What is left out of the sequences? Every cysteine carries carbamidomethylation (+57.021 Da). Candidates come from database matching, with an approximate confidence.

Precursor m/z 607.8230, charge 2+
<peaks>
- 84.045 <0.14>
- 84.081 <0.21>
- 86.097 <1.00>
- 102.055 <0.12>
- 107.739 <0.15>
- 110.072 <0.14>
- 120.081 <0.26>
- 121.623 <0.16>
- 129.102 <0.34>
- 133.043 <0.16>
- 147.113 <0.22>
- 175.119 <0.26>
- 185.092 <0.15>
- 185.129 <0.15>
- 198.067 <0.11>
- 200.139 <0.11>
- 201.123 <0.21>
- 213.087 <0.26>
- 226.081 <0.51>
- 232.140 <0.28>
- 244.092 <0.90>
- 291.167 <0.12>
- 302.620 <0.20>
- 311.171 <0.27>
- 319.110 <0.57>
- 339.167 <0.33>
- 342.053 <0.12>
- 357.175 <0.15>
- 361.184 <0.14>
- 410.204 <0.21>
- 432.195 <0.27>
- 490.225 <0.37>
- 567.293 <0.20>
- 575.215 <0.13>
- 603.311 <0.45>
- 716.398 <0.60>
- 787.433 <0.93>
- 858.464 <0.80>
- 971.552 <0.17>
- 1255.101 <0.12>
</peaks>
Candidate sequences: {"ENIAALIEEGR": "99%"}
Mods: none
Elemental formula: C51H87N15O19
Monoisotopic mass: 1213.6303 Da
Error: +1.0 ppm
Taxon: Aspergillus brasiliensis
Stretches of unproven order: E1-N2
Annotation: {"L/I immonium": 86.097, "y7": 787.433, "b2": 244.092, "y8": 858.464, "y6": 716.398, "b2-H2O": 226.081, "y5": 603.311, "y4": 490.225, "b3-H2O": 339.167, "y2": 232.140, "y1": 175.119, "b4-H2O": 410.204, "y9": 971.552, "b3": 357.175, "int IA": 185.129, "E-H2O immonium": 84.045, "y3": 361.184, "a1": 102.055}

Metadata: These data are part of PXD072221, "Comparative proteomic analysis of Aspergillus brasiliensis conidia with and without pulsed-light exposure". Sample species: Aspergillus brasiliensis CBS 101740. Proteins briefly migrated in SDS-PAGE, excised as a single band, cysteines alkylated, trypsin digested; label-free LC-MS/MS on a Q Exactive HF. Enzyme used for proteolysis: trypsin. Acquisition instrument: Q Exactive HF.